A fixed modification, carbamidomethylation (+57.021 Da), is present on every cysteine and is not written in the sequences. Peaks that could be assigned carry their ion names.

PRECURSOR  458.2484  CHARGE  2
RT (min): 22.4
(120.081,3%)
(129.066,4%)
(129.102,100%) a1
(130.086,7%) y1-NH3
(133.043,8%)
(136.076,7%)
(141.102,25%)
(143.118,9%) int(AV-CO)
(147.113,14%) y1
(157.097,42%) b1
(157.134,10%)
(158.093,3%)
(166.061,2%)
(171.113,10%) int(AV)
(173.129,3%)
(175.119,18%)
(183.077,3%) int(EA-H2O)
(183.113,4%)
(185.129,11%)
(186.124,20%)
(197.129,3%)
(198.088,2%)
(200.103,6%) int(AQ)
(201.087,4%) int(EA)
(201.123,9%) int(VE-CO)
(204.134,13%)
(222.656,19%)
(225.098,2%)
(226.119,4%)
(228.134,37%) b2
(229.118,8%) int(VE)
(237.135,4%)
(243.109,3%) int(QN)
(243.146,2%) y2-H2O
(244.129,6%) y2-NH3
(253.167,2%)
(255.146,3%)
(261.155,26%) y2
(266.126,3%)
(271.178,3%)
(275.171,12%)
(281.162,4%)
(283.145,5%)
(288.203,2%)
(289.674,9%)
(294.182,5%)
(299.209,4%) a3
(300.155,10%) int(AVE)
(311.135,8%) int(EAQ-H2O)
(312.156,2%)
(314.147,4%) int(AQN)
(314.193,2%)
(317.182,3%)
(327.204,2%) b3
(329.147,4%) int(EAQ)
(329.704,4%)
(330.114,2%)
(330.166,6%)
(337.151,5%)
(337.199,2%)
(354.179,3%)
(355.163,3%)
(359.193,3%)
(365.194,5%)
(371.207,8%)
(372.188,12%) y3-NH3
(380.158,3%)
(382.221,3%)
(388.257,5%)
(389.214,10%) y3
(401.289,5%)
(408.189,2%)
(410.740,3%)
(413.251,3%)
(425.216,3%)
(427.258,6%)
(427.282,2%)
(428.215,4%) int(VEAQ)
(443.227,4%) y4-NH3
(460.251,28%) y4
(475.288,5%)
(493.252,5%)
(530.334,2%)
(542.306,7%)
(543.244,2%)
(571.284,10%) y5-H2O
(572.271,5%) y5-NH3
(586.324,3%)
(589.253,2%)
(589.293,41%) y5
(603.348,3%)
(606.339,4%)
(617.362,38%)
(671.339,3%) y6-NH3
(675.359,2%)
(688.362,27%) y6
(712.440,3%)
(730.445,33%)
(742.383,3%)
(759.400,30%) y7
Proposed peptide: [+43.0058]-IAVEAQNK (confidence 0.99)
Modified residues: carbamylation on the N-terminus
Calculated monoisotopic mass: 914.4821 Da
Share of listed intensity explained: 54%
Protein's organism: Homo sapiens
Neutral mass: 914.482 Da
Residues the ladder does not order: none

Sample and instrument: Organism: Homo sapiens. The proteins had been digested by trypsin. Fragmentation = HCD.